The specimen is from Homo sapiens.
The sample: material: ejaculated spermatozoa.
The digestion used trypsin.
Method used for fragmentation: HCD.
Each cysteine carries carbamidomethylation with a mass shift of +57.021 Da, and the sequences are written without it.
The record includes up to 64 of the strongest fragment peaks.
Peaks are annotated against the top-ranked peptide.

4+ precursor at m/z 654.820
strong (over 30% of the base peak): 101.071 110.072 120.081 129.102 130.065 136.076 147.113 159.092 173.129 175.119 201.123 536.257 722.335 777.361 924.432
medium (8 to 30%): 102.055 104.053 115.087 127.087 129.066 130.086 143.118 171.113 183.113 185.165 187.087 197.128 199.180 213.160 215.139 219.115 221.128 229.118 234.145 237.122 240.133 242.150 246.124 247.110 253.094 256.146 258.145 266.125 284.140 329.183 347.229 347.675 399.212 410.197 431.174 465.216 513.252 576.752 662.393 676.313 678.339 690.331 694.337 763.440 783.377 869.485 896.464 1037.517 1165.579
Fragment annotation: y1 +R 175.119; y3 +SH 399.212; y4 +N 513.252; y5 +Y 676.313; y6 +T 777.361; y7 +F 924.432; y8 +I 1037.517; y9 +Q 1165.579; y16 3+ 694.337; b5 465.216; b6 +A 536.257; b7 +W 722.335; b8 2+ +P 410.197; b10 2+ +WM(+15.99) 576.752; a2 115.087; int GA 129.066; int SL-CO 173.129; int SL-H2O 183.113; int SL 201.123; int M(+15.99)V-CO 219.115; int LQ 242.150; int M(+15.99)V 247.110; int WP-CO 256.146; int QH 266.125; int WP 284.140; int SLQ 329.183; int PWM(+15.99) 431.174; imm. Q 101.071; imm. M 104.053; imm. H 110.072; imm. F 120.081; imm. Y 136.076; imm. W 159.092
What it could be:
* AAQHGAWPWM(+15.99)VSLQIFTYNSHR (prob. 99%)
Mods: oxidation on M10
Molecular formula: C120H170N34O31S
Monoisotopic mass: 2615.2492 Da
Protein match: Acrosin (ACR, P10323)